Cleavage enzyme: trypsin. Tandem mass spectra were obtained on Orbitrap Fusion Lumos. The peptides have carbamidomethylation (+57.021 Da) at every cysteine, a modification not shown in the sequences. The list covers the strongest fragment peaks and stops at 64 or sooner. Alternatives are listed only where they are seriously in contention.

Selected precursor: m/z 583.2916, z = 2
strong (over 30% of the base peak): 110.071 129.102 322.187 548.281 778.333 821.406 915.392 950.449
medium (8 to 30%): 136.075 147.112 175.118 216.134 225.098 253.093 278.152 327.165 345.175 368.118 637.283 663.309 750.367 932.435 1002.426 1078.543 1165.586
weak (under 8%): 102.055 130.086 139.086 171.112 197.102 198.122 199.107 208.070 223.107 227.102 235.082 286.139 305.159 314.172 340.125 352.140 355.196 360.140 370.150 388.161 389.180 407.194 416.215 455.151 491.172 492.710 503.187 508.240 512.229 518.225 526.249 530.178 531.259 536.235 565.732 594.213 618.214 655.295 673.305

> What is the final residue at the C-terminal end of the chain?
Lysine, symbol K.

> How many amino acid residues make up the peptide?
Residue count: 10.

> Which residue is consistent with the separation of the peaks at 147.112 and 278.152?
The match is methionine (M): gap 131.040, residue mass 131.040.

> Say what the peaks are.
* 147.112 = y1 +K
* 278.152 = y2 +M
* 407.194 = y3 +E
* 536.235 = y4 +E
* 637.283 = y5 +T
* 750.367 = y6 +L
* 821.406 = y7 +A
* 950.449 = y8 +E
* 1078.543 = y9 +K
* 216.134 = b2 +SK
* 345.175 = b3 +E
* 416.215 = b4 +A
* 129.102 = y1-H2O
* 130.086 = y1-NH3
* 389.180 = y3-H2O
* 518.225 = y4-H2O
* 932.435 = y8-H2O
* 531.259 = y9-NH3++
* 198.122 = b2-H2O
* 199.107 = b2-NH3
* 327.165 = b3-H2O
* 314.172 = int. EAL
* 360.140 = int. TEE
* 102.055 = Imm-E

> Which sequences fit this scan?
SKEALTEEMK
Certainty: 99%

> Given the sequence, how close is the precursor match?
Using the theoretical m/z of 583.2921, one obtains an error of -0.9 ppm.

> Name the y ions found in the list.
y1, y2, y3, y4, y5, y6, y7, y8 and y9.

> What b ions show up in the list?
b2, b3 and b4.

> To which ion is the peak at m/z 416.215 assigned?
The ion b4 gives the peak at m/z 416.215; it corresponds to the first 4 residues (SKEA), charge 1+.